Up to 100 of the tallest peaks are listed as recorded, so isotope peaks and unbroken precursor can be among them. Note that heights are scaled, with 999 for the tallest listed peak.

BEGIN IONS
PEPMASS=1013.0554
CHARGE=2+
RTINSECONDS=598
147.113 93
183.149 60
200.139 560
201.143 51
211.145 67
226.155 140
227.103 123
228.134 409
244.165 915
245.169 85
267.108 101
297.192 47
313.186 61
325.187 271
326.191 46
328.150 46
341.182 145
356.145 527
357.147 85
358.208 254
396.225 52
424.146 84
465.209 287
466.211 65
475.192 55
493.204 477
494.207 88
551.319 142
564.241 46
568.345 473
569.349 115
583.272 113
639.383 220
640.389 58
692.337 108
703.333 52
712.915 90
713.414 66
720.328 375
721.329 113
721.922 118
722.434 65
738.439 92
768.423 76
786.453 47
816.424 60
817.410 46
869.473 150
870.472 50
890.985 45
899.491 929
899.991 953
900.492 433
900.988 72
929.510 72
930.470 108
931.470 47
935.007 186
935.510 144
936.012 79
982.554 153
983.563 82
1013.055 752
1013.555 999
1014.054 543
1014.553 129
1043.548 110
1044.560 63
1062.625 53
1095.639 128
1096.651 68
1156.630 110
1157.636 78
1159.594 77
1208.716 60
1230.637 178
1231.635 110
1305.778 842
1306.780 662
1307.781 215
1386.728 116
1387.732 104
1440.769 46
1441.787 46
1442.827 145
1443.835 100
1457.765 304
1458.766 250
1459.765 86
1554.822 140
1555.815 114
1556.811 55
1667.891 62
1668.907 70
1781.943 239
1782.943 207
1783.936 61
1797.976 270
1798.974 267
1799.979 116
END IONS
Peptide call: (cam)-VAPEEHPILLTEAPLNPK (confidence 0.80)
Neutral mass: 2024.096 Da
Explained peaks: 1013.555 -> p^2 13C | 899.991 -> y16^2 13C | 899.491 -> y16^2 | 244.165 -> y2 | 1305.778 -> y12 | 1013.055 -> p^2 | 1306.780 -> y12 13C | 200.139 -> a2 | 1014.054 -> p^2 13C2 | 356.145 -> internal-PEE | 493.204 -> internal-PEEH | 568.345 -> y5 | 900.492 -> y16^2 13C2 | 228.134 -> b2 | 720.328 -> b6 | 1457.765 -> b13 | 325.187 -> b3 | 1797.976 -> y16 | 1798.974 -> y16 13C | 358.208 -> y3 | 1458.766 -> b13 13C | 1781.943 -> b16 | 639.383 -> y6 | 1307.781 -> y12 13C2 | 1782.943 -> b16 13C | 935.007 -> y17^2 | 982.554 -> y9 | 869.473 -> y8 | 1442.827 -> y13 | 341.182 -> y3-NH3 | 935.510 -> y17^2 13C | 551.319 -> y5-NH3 | 226.155 -> y2-H2O | 1554.822 -> b14 | 1014.553 -> p^2 13C3 | 1095.639 -> y10 | 227.103 -> internal-PE | 721.922 -> y13^2 | 1799.979 -> y16 13C2 | 1386.728 -> b12 | 569.349 -> y5 13C | 1555.815 -> b14 13C | 721.329 -> b6 13C | 583.272 -> b5 | 1156.630 -> b10 | 1043.548 -> b9 | 692.337 -> a6 | 930.470 -> b8 | 1387.732 -> b12 13C | 267.108 -> internal-EH | 1443.835 -> y13 13C | 147.113 -> y1 | 712.915 -> y13-H2O^2 | 494.207 -> internal-PEEH 13C | 1459.765 -> b13 13C2 | 357.147 -> internal-PEE 13C | 245.169 -> y2 13C | 983.563 -> y9 13C | 936.012 -> y17^2 13C2 | 1157.636 -> b10 13C | 768.423 -> y7 | 900.988 -> y16^2 13C3 | 1668.907 -> b15 13C | 1096.651 -> y10 13C | 211.145 -> internal-PI | 713.414 -> y13-H2O^2 13C | 1044.560 -> b9 13C | 1667.891 -> b15 | 1783.936 -> b16 13C2 | 183.149 -> internal-PI-CO | 1208.716 -> y11 | 640.389 -> y6 13C | 1556.811 -> b14 13C2 | 396.225 -> internal-APLN | 201.143 -> a2 13C | 870.472 -> y8 13C | 931.470 -> b8 13C | 297.192 -> a3 | 326.191 -> b3 13C | 890.985 -> y16-NH3^2

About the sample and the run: Peptides were generated by digestion with trypsin. Mass spectrometer used: Q Exactive HF.